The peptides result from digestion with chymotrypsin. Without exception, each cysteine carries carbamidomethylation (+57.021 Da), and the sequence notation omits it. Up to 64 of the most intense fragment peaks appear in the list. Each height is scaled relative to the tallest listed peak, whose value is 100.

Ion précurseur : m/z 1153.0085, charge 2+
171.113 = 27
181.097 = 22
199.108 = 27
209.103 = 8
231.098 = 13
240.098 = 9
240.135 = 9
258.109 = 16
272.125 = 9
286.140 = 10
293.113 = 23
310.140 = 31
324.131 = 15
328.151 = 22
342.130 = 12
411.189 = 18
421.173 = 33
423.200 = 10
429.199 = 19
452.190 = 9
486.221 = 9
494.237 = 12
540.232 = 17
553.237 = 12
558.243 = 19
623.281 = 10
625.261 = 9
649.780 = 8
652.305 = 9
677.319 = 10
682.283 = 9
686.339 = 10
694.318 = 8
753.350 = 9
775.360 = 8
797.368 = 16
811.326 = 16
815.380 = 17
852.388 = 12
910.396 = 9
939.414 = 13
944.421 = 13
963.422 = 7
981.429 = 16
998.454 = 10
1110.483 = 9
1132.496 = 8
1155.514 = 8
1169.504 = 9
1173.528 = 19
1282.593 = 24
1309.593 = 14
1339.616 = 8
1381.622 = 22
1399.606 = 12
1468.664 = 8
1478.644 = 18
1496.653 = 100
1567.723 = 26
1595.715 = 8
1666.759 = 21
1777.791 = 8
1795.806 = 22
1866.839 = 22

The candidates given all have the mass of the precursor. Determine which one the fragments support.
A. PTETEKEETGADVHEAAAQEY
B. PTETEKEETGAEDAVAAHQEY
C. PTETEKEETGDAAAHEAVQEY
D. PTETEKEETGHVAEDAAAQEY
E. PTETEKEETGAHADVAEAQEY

The answer is E. Matched ions (b and y): 13 for A, 10 for B, 8 for C, 10 for D and 15 for E.

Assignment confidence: firm, 99%
Assignments: 171.11 a2 | 181.10 b2-H2O | 199.11 b2 | 209.10 AH internal | 231.10 TE internal | 240.10 QE-H2O internal | 258.11 QE internal | 272.13 AEA internal | 286.14 ADV internal | 293.11 y2-H2O | 310.14 b3-H2O | 324.13 HAD internal | 328.15 b3 | 411.19 b4-H2O | 421.17 y3-H2O | 423.20 HADV internal | 429.20 b4 | 540.23 b5-H2O | 558.24 b5 | 686.34 b6 | 797.37 b7-H2O | 815.38 b7 | 944.42 b8 | 1132.50 y10 | 1155.51 b11-H2O | 1173.53 b11 | 1381.62 b13 | 1468.66 a14 | 1478.64 b14-H2O | 1496.65 b14 | 1567.72 a15 | 1595.72 b15 | 1666.76 b16 | 1777.79 b17-H2O | 1795.81 b17 | 1866.84 b18